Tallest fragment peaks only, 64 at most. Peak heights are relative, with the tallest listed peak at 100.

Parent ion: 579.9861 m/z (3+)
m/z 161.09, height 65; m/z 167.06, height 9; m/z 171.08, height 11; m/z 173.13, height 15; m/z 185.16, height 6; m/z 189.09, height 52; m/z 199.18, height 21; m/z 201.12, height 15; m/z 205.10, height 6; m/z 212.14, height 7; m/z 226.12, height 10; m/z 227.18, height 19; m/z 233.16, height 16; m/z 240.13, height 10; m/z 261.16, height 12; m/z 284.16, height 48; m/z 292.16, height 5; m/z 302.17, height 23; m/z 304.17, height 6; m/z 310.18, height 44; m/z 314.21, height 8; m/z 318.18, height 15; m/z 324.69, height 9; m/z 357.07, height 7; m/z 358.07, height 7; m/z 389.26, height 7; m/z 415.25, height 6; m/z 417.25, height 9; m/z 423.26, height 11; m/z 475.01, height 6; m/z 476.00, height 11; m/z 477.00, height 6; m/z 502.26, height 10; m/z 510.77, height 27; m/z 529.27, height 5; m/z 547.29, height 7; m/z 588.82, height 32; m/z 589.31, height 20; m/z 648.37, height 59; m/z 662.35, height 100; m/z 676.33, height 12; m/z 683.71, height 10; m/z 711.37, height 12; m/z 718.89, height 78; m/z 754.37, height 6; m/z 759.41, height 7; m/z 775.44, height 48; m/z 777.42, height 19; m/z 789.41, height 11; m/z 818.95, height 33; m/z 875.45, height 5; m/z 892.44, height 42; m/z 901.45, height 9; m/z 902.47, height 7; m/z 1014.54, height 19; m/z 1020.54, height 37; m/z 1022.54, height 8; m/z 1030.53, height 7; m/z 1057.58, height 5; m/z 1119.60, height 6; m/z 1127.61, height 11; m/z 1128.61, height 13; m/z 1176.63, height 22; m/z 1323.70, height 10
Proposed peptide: TSILFGVKDEPGALYK (0.99)
Intensity explained: 80%; Bonds covered: 12 of 15; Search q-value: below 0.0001; Source protein: Bifunctional chorismate mutase/prephenate dehydratase (pheA, O67085); Protein positions: 278-293
Assignments: 161.09 (a_2), 171.08 (b_2-H2O), 173.13 (SI-CO internal), 189.09 (b_2), 199.18 (IL-CO internal), 201.12 (SI internal), 205.10 (FG internal), 226.12 (PGA internal), 227.18 (IL internal), 233.16 (LF-CO internal), 261.16 (LF internal), 284.16 (b_3-H2O), 292.16 (y_2-H2O), 302.17 (b_3), 304.17 (FGV internal), 310.18 (y_2), 314.21 (SIL internal), 318.18 (LFG internal), 324.69 (y_6 2+), 415.25 (b_4), 417.25 (LFGV internal), 423.26 (y_3), 502.26 (y_9-NH3 2+), 510.77 (y_9 2+), 588.82 (y_11 2+), 648.37 (y_6), 662.35 (y_12 2+), 718.89 (y_13 2+), 759.41 (y_7-H2O), 775.44 (y_14 2+), 777.42 (y_7), 818.95 (y_15 2+), 892.44 (y_8), 1020.54 (y_9), 1119.60 (y_10), 1176.63 (y_11), 1323.70 (y_12)

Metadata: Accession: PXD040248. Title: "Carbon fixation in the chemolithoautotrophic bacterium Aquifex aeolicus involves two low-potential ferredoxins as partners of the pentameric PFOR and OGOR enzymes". Species of origin: Aquifex aeolicus. Recorded for this sample: strain: VF5; material: cells; medium: SME mineral medium with H2/CO2 and thiosulfate; time: late exponential phase; extract: soluble fraction. Protein cleavage by trypsin. Instrument and fragmentation method: Q Exactive, HCD.